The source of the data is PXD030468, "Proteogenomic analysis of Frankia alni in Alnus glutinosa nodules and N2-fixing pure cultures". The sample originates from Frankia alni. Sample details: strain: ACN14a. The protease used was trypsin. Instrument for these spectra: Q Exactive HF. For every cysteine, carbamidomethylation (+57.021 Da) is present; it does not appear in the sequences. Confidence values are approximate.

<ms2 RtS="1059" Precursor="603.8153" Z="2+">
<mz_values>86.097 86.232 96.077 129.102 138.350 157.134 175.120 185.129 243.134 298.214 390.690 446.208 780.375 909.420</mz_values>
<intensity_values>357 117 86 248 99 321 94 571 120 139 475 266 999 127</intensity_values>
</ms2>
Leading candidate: ALLEPGHEGQR (probable, 90%)
Molecular formula: C51H83N17O17
Theoretical neutral mass: 1205.6153 Da
Bond coverage: 4 of 10
Protein: Hydroxylase (FRAAL4824, Q0RGC3)
Location: 170-180
Organism: Frankia alni
Observed mass: 1205.616 Da
Labelled peaks:
86.097 → imm(L/I)
157.134 → a2
175.120 → y1
185.129 → b2
243.134 → int(LE)
298.214 → b3
390.690 → y7(2+)
446.208 → y8-H2O(2+)
780.375 → y7
909.420 → y8